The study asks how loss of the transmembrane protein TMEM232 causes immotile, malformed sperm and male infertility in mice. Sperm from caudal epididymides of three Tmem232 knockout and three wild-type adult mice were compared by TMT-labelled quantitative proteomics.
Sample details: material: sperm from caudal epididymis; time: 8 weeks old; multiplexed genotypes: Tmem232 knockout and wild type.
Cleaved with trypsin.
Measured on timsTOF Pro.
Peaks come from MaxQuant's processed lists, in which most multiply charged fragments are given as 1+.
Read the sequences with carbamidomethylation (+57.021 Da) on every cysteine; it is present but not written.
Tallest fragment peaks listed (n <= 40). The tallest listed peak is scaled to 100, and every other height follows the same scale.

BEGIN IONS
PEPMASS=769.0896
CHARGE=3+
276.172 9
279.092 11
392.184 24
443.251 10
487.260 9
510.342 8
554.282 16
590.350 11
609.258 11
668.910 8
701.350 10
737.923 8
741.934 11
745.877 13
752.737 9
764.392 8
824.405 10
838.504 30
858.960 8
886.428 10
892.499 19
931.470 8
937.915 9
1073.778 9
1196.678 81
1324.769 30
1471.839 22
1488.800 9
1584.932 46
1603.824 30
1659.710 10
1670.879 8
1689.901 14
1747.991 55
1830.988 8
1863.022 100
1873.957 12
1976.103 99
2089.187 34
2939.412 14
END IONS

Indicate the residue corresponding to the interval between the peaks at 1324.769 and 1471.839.
Here the gap is 147.070, a match for phenylalanine (F) with its residue mass of 147.068.

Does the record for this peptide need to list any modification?
No.

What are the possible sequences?
- SEILDYLFKPNFGASLHILK - 99%

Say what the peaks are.
- 1863.022: y16+
- 1976.103: y17+
- 1196.678: y11+
- 1747.991: y15+
- 1584.932: y14+
- 2089.187: y18+
- 1324.769: y12+
- 838.504: y8+
- 392.184: internal-LDY
- 1471.839: y13+
- 443.251: b4+
- 276.172: internal-FK
- 510.342: y4+

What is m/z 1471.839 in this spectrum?
That peak, m/z 1471.839, is y13+: the last 13 residues (FKPNFGASLHILK), charge 1+.